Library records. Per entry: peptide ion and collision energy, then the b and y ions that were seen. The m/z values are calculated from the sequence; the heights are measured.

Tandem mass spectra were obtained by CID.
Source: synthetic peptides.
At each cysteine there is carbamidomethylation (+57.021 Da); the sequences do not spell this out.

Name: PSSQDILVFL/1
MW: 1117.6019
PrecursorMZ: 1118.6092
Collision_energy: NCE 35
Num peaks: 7
400.183 15 b4
515.210 39 b5
628.294 22 b6
741.378 43 b7
840.446 100 b8
934.524 3 y8
987.515 76 b9

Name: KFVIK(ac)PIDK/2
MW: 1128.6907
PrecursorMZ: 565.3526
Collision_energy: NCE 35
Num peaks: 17
244.665 1 b4(2+)
262.140 5 y2
276.171 10 b2
375.239 11 b3
378.244 2 b6(2+)
434.786 1 b7(2+)
472.277 31 y4
488.323 10 b4
492.300 1 b8(2+)
501.305 4 y8(2+)
642.382 26 y5
658.429 19 b5
755.481 52 b6
854.535 72 y7
868.565 11 b7
983.592 20 b8
1001.603 100 y8

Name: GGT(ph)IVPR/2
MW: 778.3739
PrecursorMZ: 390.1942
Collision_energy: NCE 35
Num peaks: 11
175.119 4 y1
242.666 3 y4(2+)
272.172 64 y2
296.064 19 b3
333.173 4 y5(2+)
371.240 100 y3
409.148 8 b4
484.324 23 y4
508.217 14 b5
605.269 1 b6
665.338 1 y5

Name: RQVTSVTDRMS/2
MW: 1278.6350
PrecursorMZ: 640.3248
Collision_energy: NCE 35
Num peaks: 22
237.090 2 y2
285.167 7 b2
305.137 2 y5(2+)
384.235 4 b3
393.191 66 y3
398.187 1 y7(2+)
444.233 1 b8(2+)
485.283 5 b4
498.245 2 y9(2+)
508.218 16 y4
522.283 71 b9(2+)
572.315 7 b5
587.803 48 b10(2+)
609.266 33 y5
671.383 20 b6
708.334 4 y6
772.431 11 b7
795.367 6 y7
887.458 100 b8
896.414 9 y8
995.483 12 y9
1123.541 20 y10

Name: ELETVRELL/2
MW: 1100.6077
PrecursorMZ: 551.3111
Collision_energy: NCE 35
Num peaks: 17
243.134 10 b2
245.186 5 y2
372.177 3 b3
429.222 12 b7(2+)
430.248 7 y7(2+)
473.224 11 b4
485.764 100 b8(2+)
486.790 38 y8(2+)
530.330 25 y4
572.293 2 b5
629.398 7 y5
728.394 8 b6
730.446 9 y6
857.436 19 b7
859.488 13 y7
970.520 9 b8
972.572 6 y8